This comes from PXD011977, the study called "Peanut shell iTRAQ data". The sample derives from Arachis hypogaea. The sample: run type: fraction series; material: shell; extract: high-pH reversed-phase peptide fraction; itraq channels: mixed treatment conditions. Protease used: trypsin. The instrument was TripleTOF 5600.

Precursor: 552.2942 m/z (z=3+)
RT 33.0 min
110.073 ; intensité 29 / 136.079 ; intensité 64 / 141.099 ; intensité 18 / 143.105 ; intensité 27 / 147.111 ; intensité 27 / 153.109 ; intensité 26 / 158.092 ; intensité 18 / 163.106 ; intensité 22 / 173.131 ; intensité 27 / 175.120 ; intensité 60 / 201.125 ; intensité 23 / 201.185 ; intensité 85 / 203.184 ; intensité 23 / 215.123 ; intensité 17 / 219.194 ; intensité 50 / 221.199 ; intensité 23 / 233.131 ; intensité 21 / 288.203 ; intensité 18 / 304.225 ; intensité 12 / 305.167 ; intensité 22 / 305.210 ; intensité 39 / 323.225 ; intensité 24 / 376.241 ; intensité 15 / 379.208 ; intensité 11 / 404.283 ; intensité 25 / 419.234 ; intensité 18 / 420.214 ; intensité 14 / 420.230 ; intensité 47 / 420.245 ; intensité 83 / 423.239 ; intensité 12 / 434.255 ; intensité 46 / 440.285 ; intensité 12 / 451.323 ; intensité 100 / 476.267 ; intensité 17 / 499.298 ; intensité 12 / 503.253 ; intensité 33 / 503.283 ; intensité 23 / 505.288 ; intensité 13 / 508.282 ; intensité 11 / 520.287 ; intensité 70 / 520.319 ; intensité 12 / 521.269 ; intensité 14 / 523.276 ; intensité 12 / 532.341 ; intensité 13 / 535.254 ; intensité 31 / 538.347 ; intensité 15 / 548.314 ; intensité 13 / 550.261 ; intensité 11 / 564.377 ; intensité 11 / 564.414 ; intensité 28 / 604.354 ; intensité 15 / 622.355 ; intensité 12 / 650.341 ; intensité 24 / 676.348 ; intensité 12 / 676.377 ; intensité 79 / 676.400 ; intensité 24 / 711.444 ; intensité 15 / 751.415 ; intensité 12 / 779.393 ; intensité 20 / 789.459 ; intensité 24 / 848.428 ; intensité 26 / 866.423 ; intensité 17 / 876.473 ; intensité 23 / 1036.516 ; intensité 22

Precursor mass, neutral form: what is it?
Subtract 1.00728 from the m/z and multiply the result by 3: 1653.861 Da.

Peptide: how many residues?
A total of 12 residues.

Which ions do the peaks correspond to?
y1-NH3 = 158.092 | y1 = 175.120 | tag ion = 305.210 | b1 = 420.245 | y3 = 423.239 | y4-NH3 = 503.253 | y4 = 520.287 | a2 = 523.276 | a3 = 622.355 | b3 = 650.341 | y6 = 676.377 | b4 = 779.393 | y7 = 789.459 | b5-H2O = 848.428 | b5 = 866.423 | b7 = 1036.516

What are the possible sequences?
#1 [iTRAQ8plex]-N[Deamidated]MVESLGVPTFR	0.99

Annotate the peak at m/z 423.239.
Ion: y3. m/z: 423.239. Corresponds to the last 3 residues (TFR), charge 1+.

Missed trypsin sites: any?
Missed sites: 0.

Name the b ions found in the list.
b1, b3, b4, b5 and b7.